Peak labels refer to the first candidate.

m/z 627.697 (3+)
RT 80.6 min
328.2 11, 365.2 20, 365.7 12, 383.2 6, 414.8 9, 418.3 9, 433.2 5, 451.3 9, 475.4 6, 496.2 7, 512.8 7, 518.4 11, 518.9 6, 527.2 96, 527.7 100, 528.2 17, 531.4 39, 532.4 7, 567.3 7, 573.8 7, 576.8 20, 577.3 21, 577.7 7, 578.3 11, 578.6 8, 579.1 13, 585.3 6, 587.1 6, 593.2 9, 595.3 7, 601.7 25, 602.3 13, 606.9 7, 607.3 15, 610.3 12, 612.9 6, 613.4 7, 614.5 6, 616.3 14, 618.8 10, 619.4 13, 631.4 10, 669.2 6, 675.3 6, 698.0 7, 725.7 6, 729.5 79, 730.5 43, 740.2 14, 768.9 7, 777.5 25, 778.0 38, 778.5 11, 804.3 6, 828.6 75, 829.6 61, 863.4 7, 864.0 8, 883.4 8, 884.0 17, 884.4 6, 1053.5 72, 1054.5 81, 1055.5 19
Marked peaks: 383.2 (y3 +AHR) | 496.2 (y4 +I) | 740.2 (y6 +DE) | 1053.5 (y9 +PDT) | 527.7 (y9^2+) | 577.3 (y10^2+ +V) | 418.3 (b1 +(tmtpro)-L) | 531.4 (b2 +L) | 729.5 (b4 +VV) | 828.6 (b5 +V) | 607.3 (y5-H2O) | 518.4 (y9-H2O^2+) | 365.2 (y3-H2O or b4^2+) | 532.4 (b2 isotope) | 730.5 (b4 isotope)
Candidates: {"(tmtpro)-LLVVVPDTDEIAHR": "almost certain, 99%"}
Mods: a TMTpro tag on the N-terminus; Chemical formula: C78[13C]7H142N20[15N]2O25; Calculated mass: 1880.0692 Da; Explained intensity: 42%; Cleavages seen: 7 of 13; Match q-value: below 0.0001; Precursor neutral mass: 1880.069 Da; Stretches of unproven order: P6-T8, D9-E10, A12-R14

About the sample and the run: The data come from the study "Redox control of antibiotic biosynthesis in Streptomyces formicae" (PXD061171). The sample originates from Streptomyces formicae. Recorded for this sample: material: whole-cell biomass; medium: SFM agar; time: 5 days growth. The peptides come from proteins digested with trypsin. How were the spectra acquired? On Orbitrap Eclipse, using CID. Fragment masses are of low resolution, good to about 0.5 m/z.